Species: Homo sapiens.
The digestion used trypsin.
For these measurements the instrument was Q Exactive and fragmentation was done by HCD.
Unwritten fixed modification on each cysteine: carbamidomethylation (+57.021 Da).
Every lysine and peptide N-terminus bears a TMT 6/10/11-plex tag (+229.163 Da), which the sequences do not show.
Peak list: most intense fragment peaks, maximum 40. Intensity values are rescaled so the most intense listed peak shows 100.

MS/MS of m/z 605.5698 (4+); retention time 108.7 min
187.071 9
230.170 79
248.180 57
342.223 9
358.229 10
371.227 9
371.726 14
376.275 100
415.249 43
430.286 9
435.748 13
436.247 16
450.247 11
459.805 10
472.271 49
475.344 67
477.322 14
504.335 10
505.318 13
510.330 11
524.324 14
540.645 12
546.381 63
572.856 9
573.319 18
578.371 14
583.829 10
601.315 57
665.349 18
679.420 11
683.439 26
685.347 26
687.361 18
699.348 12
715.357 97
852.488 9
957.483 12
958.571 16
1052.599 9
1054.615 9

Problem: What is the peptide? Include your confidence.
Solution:
* GGAGENLENTM(ox)AAFQHAVK	90%

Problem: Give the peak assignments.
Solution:
* 187.071 = int(GE)
* 230.170 = whole tag
* 342.223 = y4++
* 376.275 = y1+
* 415.249 = b3+
* 450.247 = y10+++
* 472.271 = b4+
* 475.344 = y2+
* 546.381 = y3+
* 573.319 = a5+
* 601.315 = b5+
* 683.439 = y4+
* 687.361 = a6+
* 715.357 = b6+
* 957.483 = b8+
* 958.571 = y6+

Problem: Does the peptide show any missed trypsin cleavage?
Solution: No.